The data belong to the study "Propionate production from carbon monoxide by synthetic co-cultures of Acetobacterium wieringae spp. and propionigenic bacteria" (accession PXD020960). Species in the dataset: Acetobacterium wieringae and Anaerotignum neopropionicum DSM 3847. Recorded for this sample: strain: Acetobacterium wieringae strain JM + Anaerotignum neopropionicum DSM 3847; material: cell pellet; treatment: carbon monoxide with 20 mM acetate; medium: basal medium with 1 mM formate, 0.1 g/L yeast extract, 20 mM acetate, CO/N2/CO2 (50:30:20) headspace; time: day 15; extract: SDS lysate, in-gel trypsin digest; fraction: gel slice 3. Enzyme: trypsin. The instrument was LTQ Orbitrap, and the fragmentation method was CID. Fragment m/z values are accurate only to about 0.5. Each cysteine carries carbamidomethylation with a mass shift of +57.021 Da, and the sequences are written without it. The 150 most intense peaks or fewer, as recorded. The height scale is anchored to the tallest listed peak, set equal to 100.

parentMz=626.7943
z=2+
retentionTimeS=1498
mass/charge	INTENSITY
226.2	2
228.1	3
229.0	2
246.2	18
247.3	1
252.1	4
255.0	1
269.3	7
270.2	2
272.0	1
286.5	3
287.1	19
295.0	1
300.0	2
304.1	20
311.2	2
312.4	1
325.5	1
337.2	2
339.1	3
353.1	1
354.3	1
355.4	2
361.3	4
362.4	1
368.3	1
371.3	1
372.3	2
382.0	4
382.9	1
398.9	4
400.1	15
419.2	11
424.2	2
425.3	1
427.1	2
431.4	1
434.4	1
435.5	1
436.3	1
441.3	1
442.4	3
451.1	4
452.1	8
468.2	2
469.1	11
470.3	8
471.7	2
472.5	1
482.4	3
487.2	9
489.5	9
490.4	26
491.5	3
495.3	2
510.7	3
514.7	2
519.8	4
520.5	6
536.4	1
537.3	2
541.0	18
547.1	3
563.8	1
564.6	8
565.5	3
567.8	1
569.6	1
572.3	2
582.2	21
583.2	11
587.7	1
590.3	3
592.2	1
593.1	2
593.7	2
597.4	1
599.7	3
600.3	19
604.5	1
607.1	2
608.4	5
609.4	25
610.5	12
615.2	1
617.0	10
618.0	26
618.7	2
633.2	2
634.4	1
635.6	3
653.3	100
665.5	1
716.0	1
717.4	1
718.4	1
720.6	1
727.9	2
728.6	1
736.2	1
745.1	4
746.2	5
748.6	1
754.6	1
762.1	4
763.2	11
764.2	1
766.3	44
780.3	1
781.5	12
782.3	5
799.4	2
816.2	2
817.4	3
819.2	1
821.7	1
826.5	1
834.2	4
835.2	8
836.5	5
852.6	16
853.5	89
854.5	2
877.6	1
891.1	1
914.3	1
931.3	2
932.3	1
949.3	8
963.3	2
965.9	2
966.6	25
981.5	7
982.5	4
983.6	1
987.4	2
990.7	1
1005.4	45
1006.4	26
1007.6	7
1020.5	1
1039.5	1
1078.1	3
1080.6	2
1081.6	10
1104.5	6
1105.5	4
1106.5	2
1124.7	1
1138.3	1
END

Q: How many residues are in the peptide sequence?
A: Peptide length = 11 residues.

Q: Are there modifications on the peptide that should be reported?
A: Nope.

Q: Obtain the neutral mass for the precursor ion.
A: Taking the proton mass 1.00728 off the m/z and then multiplying by 2 gives 1251.574 Da.

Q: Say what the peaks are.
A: 304.1 is y2 +ER | 419.2 is y3 +D | 490.4 is y4 +A | 653.3 is y5 +Y | 766.3 is y6 +I | 853.5 is y7 +S | 966.6 is y8 +L | 1081.6 is y9 +D | 287.1 is b3 +NGD | 400.1 is b4 +L | 487.2 is b5 +S | 600.3 is b6 +I | 763.2 is b7 +Y | 949.3 is b9 +AD | 469.1 is b5-H2O | 582.2 is b6-H2O | 817.4 is b8-NH3 | 372.3 is a4 | 618.0 is precursor-H2O(2+) | 491.5 is y4+i | 764.2 is b7+i | 854.5 is y7+i

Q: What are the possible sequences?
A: NGDLSIYADER
Match confidence: confident

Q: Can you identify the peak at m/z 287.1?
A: The peak at m/z 287.1 is the ion b3, which here means the first 3 residues (NGD), charge 1+.

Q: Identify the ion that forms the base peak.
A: Assignment for m/z 653.3: y5, i.e. the last 5 residues (YADER), charge 1+.

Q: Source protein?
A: Stage 0 sporulation protein A homolog (yycF_1, A0A1F2PLZ5, Acetobacterium wieringae), residues 135 to 145.

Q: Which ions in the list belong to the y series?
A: y2, y3, y4, y5, y6, y7, y8 and y9.